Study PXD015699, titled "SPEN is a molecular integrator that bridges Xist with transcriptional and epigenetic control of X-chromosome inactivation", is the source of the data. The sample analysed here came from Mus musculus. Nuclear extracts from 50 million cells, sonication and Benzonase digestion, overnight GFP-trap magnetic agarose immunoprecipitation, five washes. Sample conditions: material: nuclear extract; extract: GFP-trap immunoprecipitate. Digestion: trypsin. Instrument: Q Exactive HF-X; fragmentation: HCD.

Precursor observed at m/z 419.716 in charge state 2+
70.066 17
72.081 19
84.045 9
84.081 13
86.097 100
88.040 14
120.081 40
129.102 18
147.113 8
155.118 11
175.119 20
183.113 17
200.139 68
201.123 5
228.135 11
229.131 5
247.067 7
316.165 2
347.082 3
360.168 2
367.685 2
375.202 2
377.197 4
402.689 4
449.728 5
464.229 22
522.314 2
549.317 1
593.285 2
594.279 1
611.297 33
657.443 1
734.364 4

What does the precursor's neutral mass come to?
837.417 Da, i.e. (m/z − 1.00728) × 2.

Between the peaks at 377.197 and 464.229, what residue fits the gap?
The spacing of 87.032 matches serine (S), whose residue mass is 87.032.

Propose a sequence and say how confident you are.
NLFSMAR
How sure: very high, 99%
Competing matches: -

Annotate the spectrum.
{"86.097": "immonium L/I", "200.139": "a2", "120.081": "immonium F", "611.297": "y5", "464.229": "y4", "175.119": "y1", "228.135": "b2", "229.131": "y2-NH3", "377.197": "y3", "375.202": "b3", "360.168": "y3-NH3"}

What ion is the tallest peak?
That peak, m/z 86.097, is immonium L/I: the immonium ion of leucine or isoleucine.

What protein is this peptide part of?
AT-rich interactive domain-containing protein 3B (Arid3b, Q9Z1N7), residues 462 to 468.